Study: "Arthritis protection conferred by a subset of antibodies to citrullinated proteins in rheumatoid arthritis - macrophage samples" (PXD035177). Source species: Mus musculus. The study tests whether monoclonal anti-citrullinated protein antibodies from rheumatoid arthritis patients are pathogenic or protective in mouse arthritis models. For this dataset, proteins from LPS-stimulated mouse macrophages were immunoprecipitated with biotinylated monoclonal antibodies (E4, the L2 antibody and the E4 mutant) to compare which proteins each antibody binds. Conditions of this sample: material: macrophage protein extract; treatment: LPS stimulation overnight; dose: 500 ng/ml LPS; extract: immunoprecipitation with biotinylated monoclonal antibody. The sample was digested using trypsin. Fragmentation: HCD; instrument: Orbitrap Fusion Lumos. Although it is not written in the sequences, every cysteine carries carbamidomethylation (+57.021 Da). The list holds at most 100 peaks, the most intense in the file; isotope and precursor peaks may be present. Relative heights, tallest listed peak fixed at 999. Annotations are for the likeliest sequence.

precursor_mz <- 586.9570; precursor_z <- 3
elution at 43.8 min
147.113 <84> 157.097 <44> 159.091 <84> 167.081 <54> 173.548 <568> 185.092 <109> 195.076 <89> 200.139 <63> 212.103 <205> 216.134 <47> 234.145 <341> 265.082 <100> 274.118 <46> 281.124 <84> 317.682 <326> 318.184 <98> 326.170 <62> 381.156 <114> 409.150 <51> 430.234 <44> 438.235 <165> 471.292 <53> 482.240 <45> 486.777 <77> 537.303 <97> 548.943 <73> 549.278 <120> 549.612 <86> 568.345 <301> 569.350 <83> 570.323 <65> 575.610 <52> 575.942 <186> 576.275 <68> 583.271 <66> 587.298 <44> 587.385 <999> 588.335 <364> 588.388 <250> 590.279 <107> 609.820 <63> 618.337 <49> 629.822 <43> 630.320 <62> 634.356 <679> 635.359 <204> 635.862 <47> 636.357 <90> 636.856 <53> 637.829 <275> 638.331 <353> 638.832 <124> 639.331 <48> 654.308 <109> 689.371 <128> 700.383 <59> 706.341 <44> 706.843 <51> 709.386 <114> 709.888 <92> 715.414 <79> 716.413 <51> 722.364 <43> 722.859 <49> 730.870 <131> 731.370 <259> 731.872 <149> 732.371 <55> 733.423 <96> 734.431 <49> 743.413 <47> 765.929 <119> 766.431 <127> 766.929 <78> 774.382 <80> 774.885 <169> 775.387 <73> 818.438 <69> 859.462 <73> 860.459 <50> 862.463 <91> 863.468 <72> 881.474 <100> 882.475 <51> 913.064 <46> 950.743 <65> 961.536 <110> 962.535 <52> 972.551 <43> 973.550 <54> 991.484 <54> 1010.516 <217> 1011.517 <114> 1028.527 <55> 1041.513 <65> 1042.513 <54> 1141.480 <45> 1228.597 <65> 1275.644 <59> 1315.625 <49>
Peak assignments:
- y12^2+ iso1, 638.331
- y2, 234.145
- y12^2+, 637.829
- b2, 212.103
- y13^2+, 730.870
- y12^2+ iso2, 638.832
- y15^3+ iso1, 549.278
- y6, 590.279
- b2-17, 195.076
- y15^3+ iso2, 549.612
- y1, 147.113
- W immonium, 159.091
- b3-18, 281.124
- y14^2+, 774.382
- y9^2+, 486.777
- y8, 859.462
- y15^3+, 548.943
- y8 iso1, 860.459
- y12^2+ iso3, 639.331
- y2-18, 216.134
- y8^2+, 430.234
- y9, 972.551
Candidate sequences:
#1 NPSWGNMILRPGSDSK (99%)
Modified residues: none
Molecular formula: C75H119N23O24S
Calculated mass: 1757.8519 Da
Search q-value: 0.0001
Protein: Signal-transducing adaptor protein 1 (Stap1, Q9JM90)
Organism: Mus musculus